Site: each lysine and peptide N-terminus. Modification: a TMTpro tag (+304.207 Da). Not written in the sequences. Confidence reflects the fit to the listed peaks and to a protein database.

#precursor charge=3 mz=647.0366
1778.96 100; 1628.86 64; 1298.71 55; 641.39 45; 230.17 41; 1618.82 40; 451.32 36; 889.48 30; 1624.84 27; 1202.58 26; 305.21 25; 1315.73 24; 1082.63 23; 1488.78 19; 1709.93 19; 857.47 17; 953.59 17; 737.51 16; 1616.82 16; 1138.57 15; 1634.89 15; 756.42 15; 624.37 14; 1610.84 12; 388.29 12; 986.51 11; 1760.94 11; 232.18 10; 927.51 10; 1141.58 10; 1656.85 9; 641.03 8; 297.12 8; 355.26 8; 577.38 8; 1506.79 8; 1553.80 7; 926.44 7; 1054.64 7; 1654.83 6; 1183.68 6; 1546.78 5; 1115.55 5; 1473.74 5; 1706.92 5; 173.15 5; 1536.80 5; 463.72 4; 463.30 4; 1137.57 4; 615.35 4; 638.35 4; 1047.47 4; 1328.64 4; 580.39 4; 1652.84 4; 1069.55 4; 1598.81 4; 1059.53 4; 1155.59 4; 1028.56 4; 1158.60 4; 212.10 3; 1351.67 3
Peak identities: 451.32: y1 | 641.39: y2 | 756.42: y3 | 857.47: y4 | 986.51: y5 | 1115.55: y6 | 1202.58: y7 | 737.51: b1 | 953.59: b3 | 1082.63: b4 | 1183.68: b5 | 1298.71: b6 | 1488.78: b7 | 624.37: y2-NH3 | 1054.64: a4 | 641.03: p-H2O(3+) | 305.21: cleaved tag
Best candidate: KSEETDW(+3.99)K
Certainty: good
Chemical formula: C67[13C]21H142N14[15N]6O27
Calculated monoisotopic mass: 1938.0880 Da
Explained intensity: 36%
Source protein: Titin (Ttn, A2ASS6)
Position in protein: 27913-27920
Organism: Mus musculus
Neutral mass: 1938.088 Da
Order not fixed by the main ion series: none

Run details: Source species: Mus musculus. Recorded for this sample: strain: C57BL/6J; genotype: wild type; mixed in run: ages 6, 15, 24 and 30 months. The protease used was trypsin. What were the spectra measured on? Orbitrap Fusion Lumos.